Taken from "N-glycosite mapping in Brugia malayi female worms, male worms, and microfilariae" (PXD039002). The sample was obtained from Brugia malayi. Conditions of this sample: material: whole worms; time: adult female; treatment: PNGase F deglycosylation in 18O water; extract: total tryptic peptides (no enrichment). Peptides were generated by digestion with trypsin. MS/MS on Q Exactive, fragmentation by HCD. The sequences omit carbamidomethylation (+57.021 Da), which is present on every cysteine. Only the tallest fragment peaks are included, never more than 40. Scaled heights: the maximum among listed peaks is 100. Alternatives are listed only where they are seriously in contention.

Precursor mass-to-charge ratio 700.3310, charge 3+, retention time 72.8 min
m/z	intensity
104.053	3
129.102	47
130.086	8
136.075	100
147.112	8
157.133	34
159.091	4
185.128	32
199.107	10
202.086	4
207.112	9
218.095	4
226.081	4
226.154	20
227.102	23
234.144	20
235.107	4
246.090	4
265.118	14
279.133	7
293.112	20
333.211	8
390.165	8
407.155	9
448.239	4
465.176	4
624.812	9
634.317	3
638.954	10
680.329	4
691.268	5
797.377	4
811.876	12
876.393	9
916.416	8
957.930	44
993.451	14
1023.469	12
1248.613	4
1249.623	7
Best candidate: LAYENMEPKPEYWDVSK [99%]
PTMs: none | Elemental formula: C96H139N21O30S | Monoisotopic mass: 2097.9717 Da | Matched intensity: 95% | Cleavages seen: 12 of 16 | Neutral mass: 2097.971 Da | Residues the ladder does not order: N5-E7, P8-K9, P10-E11
Ions assigned:
mz,ion
104.053,Imm-M
129.102,y1-18
130.086,y1-17
136.075,Imm-Y
147.112,y1
157.133,a2
159.091,Imm-W
185.128,b2
199.107,internal EP-28
207.112,internal AY-28
218.095,internal NM-28
226.154,internal PK
227.102,internal EP
234.144,y2
235.107,internal AY
246.090,internal NM
265.118,internal YE-28
293.112,internal YE
333.211,y3
390.165,internal PEY
407.155,internal YEN
448.239,y4
465.176,internal YWD
624.812,y10^2
634.317,y5
638.954,y15^3
680.329,y11-18^2
691.268,internal PEYWD
797.377,y6
811.876,y13^2
876.393,y14^2
957.930,y15^2
993.451,y16^2
1023.469,y8
1248.613,y10